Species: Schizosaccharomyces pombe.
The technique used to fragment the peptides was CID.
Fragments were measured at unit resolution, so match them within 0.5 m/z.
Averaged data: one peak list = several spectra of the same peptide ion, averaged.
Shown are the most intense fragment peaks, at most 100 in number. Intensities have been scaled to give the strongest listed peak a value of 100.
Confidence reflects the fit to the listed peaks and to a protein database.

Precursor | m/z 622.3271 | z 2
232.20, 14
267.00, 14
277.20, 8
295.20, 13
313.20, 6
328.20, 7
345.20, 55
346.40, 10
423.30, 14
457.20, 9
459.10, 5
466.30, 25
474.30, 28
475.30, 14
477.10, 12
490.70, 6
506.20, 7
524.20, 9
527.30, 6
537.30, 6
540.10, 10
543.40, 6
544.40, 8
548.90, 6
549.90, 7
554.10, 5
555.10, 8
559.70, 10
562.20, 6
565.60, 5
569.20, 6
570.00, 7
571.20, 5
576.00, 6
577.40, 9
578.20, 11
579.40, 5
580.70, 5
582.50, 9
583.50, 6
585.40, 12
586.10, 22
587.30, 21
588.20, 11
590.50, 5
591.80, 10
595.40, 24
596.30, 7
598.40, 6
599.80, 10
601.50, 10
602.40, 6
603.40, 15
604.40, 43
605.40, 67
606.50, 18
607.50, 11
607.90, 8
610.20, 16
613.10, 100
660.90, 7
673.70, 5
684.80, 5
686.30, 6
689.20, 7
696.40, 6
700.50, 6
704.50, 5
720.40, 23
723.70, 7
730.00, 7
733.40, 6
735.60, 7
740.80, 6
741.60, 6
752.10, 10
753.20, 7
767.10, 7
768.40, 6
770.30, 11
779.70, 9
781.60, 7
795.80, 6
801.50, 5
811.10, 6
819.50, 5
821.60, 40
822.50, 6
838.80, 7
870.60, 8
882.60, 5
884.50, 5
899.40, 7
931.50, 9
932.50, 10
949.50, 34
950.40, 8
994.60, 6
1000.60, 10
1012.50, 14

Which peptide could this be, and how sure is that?
FFQTVFEIGR
Match probability: 99%

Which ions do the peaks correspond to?
232.20 y(2), 277.20 b(2)-H2O, 295.20 b(2), 328.20 y(3)-NH3, 345.20 y(3), 423.30 b(3), 474.30 y(4), 506.20 b(4)-H2O, 524.20 b(4), 605.40 b(5)-H2O, 606.50 b(5)-H2O M+1, 613.10 p-H2O^2+, 720.40 y(6), 770.30 b(6), 821.60 y(7), 822.50 y(7) M+1, 899.40 b(7), 931.50 y(8)-H2O, 932.50 y(8)-NH3, 949.50 y(8), 950.40 y(8) M+1, 994.60 b(8)-H2O, 1012.50 b(8)

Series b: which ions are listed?
b2, b3, b4, b6, b7 and b8.

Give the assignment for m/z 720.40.
m/z 720.40 is labelled y(6), which refers to the last 6 residues (VFEIGR), charge 1+.

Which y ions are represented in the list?
y2, y3, y4, y6, y7 and y8.